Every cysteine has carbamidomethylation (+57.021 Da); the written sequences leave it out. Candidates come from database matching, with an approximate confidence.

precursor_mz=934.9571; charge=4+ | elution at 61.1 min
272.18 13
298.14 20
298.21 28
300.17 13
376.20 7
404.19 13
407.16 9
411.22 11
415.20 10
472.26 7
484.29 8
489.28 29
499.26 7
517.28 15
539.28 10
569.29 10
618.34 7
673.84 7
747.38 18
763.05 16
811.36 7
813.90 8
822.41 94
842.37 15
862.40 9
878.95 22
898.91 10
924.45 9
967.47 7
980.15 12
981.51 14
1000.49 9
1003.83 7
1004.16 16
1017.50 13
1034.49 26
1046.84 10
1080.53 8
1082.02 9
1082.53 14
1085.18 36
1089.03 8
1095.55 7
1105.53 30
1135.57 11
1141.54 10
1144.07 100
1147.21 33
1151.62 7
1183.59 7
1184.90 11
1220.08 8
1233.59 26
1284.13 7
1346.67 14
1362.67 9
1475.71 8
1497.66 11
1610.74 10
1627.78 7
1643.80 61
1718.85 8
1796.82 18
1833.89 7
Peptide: AIIWDEASQGVKFEYQDIPAELQATADEWREK [very high, 99%]
Modifications: none
Molecular formula: C168H250N42O55
Explained intensity: 61%
Bond coverage: 20 of 31
Precursor neutral mass: 3735.799 Da
Order not fixed by the main ion series: A1-I2, S8-V11, F13-E14, Q16-D17, P19-A20, T25-A26, W29-K32
What each peak is: 822.41 y14++, 1643.80 y14, 1085.18 y28+++, 1147.21 y29+++, 1105.53 y9, 298.21 b3, 1034.49 y8, 1233.59 y10, 878.95 y15++, 298.14 int PAE, 747.38 y5, 1004.16 y26+++ M+1, 1346.67 y11, 1082.53 y18++ M+1, 272.18 int IW-CO, 300.17 int IW, 980.15 y25+++, 1184.90 y30+++, 411.22 int IPAE, 415.20 int IWD, 1046.84 y27+++, 539.28 int PAELQ, 924.45 b16-H2O++, 1082.02 y18++, 862.40 y6, 1000.49 y17++, 407.16 int YQD, 1220.08 y20++, 813.90 y14-NH3++, 1475.71 y12, 484.29 b4, 618.34 y4, 673.84 y11++, 1003.83 y26+++, 1284.13 y21++

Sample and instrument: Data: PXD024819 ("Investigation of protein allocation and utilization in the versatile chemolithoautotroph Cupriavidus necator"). The sample analysed here came from Cupriavidus necator H16. Digestion of the proteins employed trypsin. Measured on Q Exactive HF (HCD).